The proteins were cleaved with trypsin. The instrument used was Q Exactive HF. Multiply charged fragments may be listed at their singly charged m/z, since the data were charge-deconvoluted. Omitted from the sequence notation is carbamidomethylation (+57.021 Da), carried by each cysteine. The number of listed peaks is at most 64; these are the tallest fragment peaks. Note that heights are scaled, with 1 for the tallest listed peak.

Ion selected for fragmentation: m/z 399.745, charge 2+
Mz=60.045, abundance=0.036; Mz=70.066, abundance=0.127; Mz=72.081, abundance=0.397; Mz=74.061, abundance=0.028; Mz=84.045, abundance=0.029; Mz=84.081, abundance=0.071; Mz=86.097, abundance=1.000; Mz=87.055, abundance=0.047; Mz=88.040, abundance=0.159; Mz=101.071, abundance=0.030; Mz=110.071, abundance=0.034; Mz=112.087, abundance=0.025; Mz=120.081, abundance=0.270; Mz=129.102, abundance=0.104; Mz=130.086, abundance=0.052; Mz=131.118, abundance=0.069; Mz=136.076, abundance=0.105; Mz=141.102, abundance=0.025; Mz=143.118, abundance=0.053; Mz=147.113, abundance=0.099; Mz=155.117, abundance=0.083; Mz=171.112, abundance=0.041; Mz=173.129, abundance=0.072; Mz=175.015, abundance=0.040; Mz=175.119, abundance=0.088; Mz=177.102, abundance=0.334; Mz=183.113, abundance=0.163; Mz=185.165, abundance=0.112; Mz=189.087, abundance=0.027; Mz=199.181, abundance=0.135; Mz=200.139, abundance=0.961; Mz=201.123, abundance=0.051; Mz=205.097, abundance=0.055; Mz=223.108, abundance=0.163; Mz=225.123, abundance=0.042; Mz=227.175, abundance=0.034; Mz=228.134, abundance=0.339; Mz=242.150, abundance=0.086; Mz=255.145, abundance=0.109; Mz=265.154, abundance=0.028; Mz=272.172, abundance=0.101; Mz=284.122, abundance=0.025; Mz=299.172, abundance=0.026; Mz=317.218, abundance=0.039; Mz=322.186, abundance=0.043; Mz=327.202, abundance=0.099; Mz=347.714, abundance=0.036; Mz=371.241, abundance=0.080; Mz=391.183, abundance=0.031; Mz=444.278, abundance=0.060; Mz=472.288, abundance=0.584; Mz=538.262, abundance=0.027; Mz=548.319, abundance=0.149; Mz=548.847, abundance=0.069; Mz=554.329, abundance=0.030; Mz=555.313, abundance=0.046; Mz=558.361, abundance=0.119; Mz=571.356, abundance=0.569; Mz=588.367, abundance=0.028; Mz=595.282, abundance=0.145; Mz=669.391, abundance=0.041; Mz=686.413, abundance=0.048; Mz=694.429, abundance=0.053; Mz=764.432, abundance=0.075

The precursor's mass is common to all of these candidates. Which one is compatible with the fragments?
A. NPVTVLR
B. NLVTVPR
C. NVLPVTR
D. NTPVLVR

Candidate B, NLVTVPR. The b and y ion matches total 1 for A, 7 for B, 3 for C and 1 for D.

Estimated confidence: near certain, 98%
Interpreted peaks: 70.07: imm. P | 72.08: imm. V | 74.06: imm. T | 86.10: imm. L/I | 87.06: a1+ | 112.09: imm. R-NH3 | 173.13: internal VT-CO | 175.12: y1+ | 183.11: internal VT-H2O | 200.14: a2+ | 201.12: internal VT | 228.13: b2+ | 255.15: y2-NH3+ | 272.17: y2+ | 327.20: b3+ | 371.24: y3+ | 472.29: y4+ | 554.33: y5-NH3+ | 571.36: y5+